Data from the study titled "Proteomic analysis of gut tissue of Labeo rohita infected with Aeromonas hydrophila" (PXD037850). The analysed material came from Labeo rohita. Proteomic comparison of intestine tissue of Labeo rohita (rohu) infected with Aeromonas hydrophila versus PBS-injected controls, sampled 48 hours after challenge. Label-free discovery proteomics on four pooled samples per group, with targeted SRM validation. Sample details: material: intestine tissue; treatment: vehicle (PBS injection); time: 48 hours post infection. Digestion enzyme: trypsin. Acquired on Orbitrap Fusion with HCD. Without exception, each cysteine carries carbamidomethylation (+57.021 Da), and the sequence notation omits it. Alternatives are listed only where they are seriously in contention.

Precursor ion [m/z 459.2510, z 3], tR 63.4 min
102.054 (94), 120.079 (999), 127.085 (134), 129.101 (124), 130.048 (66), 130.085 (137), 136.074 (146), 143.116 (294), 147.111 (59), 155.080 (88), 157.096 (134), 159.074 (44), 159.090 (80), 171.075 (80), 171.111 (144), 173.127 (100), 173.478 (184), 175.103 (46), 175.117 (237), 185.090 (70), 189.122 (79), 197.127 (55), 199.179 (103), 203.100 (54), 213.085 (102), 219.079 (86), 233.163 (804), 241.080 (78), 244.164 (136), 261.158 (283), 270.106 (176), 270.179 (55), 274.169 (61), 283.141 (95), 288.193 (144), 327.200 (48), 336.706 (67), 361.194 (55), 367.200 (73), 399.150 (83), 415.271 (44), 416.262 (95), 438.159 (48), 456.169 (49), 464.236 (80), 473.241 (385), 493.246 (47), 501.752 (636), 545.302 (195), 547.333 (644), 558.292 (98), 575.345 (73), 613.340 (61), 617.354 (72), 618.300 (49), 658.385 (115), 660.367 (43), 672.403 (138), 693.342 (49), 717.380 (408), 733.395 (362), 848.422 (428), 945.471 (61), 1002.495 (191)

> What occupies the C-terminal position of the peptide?
R, that is, arginine.

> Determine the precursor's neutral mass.
Take the m/z, subtract 1.00728, multiply what remains by 3, and you get 1374.731 Da.

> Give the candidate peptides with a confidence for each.
1) FLIGPDGEPFKR (high, 99%)

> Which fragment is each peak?
120.079 [immonium F], 233.163 [a2], 547.333 [y4], 501.752 [y9^2], 848.422 [y7], 473.241 [y8^2], 733.395 [y6], 143.116 [int. IG-CO], 261.158 [b2], 175.117 [y1], 1002.495 [y9], 270.106 [int. GPD], 171.111 [int. IG], 127.085 [int. GP-CO], 213.085 [int. PD], 558.292 [y10^2], 102.054 [immonium E], 155.080 [int. GP], 399.150 [int. PDGE], 464.236 [y8-H2O^2], 367.200 [y6^2], 185.090 [int. PD-CO], 274.169 [y4^2], 945.471 [y8]